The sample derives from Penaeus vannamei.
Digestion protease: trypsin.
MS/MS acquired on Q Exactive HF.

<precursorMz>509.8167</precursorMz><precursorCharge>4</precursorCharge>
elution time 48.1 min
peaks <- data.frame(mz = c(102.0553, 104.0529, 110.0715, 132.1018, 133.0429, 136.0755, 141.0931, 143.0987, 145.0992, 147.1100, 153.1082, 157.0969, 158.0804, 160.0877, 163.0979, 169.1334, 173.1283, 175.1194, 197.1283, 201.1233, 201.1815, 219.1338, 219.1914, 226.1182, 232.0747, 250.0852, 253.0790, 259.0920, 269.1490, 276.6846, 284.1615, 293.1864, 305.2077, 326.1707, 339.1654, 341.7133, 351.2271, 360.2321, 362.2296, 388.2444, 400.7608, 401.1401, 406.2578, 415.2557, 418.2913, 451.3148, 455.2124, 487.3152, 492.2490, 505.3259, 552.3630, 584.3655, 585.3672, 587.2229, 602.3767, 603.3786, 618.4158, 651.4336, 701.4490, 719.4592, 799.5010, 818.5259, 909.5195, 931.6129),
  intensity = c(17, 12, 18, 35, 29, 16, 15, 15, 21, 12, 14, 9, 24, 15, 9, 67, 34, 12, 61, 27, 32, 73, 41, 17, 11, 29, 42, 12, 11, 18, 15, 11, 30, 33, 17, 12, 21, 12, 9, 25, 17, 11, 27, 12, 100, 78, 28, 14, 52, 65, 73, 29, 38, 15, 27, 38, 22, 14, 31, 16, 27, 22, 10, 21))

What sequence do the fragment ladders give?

Converting the precursor at m/z 509.8167 (4+) to neutral mass gives 2035.238 Da.

y series (read from the C-terminus; start 19.018, water plus a proton):
y1 451.3148: +432.2970 = K(+304.21)
y2 552.3630: +101.0482 = T
y3 651.4336: +99.0706 = V
y5 909.5195: +258.0859 = maybe E + E
Intact peptide (MH+) less the final y ion: 1126.73 = an unassigned stretch

The b ions, taken from the N-terminus, build up from a proton (1.007):
b1 406.2578: +405.2505 = T with the terminal +304.21
b2 505.3259: +99.0681 = V
b3 618.4158: +113.0899 = L/I
b4 719.4592: +101.0434 = T
b5 818.5259: +99.0667 = V
b6 931.6129: +113.0870 = L/I

Given the precursor mass, the b ion at 931.6129 and the y ion at 909.5195 break bonds that are 196.12 apart: possibly P + V (order not shown)

These singly charged ions give only part of the sequence: (itraq8)-TVLTVL[196.12 Da][258.0859 Da]VTK(itraq8). L is written for L/I.

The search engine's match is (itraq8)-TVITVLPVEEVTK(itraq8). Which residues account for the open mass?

PV accounts for the 196.12 gap (calc. 196.121).
EE accounts for the 258.0859 gap (calc. 258.085).
Calculated mass 2035.239 Da; observed 2035.238 Da.

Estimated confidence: almost certain, 99%
Peak annotations: {"451.31": "y1 +K(itraq8)", "552.36": "y2 +T", "276.68": "y2++", "651.43": "y3 +V", "909.52": "y5 +EE", "406.26": "b1 +(itraq8)-T", "505.33": "b2 +V", "618.42": "b3 +I", "719.46": "b4 +T", "818.53": "b5 +V", "931.61": "b6 +L", "487.32": "b2-H2O", "701.45": "b4-H2O", "326.17": "internal PVE", "455.21": "internal PVEE", "102.06": "imm. E"}